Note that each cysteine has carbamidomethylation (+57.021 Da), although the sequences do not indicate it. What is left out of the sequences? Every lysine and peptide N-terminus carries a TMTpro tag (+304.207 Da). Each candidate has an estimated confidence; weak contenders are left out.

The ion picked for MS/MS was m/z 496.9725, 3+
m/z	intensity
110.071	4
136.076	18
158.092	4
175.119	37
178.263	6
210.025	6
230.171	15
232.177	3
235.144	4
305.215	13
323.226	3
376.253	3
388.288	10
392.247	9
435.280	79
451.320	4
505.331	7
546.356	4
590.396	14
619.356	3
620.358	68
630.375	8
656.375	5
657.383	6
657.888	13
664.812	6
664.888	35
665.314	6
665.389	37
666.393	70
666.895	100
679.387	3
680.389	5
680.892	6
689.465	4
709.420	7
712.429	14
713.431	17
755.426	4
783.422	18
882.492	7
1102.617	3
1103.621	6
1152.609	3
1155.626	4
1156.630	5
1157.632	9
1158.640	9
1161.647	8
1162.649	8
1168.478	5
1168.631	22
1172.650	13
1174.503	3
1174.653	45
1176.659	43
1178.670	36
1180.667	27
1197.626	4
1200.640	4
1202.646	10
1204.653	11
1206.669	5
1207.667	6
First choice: SLDYVKR
Match confidence: 0.99
Alternatives: none close
Mods: only the fixed ones; Formula: C55[13C]14H115N13[15N]4O18; Monoisotopic mass: 1487.8957 Da; Precursor mass error: -0.0 ppm; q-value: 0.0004; From protein: LanC-like protein 2 (Lancl2, Q9JJK2); Protein positions: 129-135; Protein's organism: Mus musculus; Neutral mass: 1487.896 Da
Peaks accounted for: y1 at 175.12, y4^2+ at 435.28, b1 at 392.25, b2 at 505.33, b3 at 620.36, b4 at 783.42, b5 at 882.49, y1-NH3 at 158.09, y2-NH3 at 590.40, y3-NH3 at 689.47, a4 at 755.43, imm Y at 136.08, cleaved tag at 305.22

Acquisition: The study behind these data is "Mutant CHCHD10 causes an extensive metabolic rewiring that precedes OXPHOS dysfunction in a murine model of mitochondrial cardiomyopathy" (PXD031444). The sample was obtained from Mus musculus. Sample details: material: heart. Peptides were produced with trypsin as the protease. Setup: Orbitrap Fusion Lumos, HCD.